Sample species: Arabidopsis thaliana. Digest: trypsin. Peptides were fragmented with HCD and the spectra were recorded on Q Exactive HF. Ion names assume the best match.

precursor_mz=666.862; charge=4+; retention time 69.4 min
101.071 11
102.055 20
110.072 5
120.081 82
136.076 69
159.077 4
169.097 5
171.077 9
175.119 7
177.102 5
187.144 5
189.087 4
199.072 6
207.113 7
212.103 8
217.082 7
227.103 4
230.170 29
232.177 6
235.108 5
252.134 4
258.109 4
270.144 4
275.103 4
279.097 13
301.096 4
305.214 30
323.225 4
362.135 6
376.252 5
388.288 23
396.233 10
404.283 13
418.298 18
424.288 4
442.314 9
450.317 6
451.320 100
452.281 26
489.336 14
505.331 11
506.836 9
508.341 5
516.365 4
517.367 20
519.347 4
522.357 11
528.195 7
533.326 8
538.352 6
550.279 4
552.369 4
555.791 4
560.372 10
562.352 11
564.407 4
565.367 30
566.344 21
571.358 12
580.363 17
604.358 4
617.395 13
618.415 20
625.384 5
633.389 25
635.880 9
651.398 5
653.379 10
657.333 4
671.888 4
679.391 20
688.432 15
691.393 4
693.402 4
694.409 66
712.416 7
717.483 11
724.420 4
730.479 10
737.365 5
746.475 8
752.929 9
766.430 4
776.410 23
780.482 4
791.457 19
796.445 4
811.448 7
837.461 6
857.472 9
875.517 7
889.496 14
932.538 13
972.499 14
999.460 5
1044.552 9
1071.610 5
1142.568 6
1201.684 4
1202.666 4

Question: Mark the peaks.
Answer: {"y1 +K(tmtpro)": 451.320, "y2(2+) +K(tmtpro)": 442.314, "y3(2+) +E": 506.836, "y4(2+) +E": 571.358, "y5(2+) +E": 635.880, "y6(2+) +S": 679.391, "y7(2+) +F": 752.929, "y8(2+) +S": 796.445, "b1 +(tmtpro)-F": 452.281, "b2 +I": 565.367, "b3 +E": 694.409, "b4 +Y": 857.472, "b5 +D": 972.499, "y4-H2O(2+)": 562.352, "b7-H2O": 1142.568, "a1": 424.288, "int TS-H2O": 171.077, "int TS": 189.087, "int DT-H2O": 199.072, "int SF-CO": 207.113, "int DT": 217.082, "int SF": 235.108, "int YD": 279.097, "int EEK(tmtpro)": 691.393, "imm E": 102.055, "imm F": 120.081, "imm Y": 136.076, "cleaved tag": 305.214}

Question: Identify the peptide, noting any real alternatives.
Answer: (tmtpro)-FIEYDTSFSEEEK(tmtpro)K(tmtpro)
Est. probability: 99%